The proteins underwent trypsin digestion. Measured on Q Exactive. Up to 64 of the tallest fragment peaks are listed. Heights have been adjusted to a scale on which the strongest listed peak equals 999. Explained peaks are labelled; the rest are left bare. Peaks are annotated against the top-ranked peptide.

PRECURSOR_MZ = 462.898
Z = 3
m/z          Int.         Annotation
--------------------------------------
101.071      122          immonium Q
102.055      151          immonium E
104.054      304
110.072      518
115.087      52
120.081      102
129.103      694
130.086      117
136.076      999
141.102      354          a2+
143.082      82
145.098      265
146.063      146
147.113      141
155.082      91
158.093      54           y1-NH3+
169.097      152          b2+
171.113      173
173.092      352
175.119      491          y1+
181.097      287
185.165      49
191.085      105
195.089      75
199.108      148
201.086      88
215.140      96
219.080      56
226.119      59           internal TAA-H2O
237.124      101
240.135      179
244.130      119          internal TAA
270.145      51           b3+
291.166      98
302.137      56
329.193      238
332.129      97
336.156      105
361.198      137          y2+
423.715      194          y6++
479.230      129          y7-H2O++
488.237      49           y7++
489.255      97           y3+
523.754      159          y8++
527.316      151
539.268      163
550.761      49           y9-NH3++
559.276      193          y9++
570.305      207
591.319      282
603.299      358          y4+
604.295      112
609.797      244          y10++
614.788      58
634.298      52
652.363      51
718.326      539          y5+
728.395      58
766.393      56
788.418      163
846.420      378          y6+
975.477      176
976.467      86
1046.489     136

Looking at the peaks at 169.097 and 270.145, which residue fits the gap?
Delta = 101.048; match: threonine (T) (residue mass 101.048).

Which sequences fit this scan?
APTAAEKDNQWR
ID confidence: 0.99

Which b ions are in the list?
b2 and b3.

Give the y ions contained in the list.
y1, y2, y3, y4, y5, y6, y7, y8, y9 and y10.

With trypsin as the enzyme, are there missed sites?
1 missed: after K7.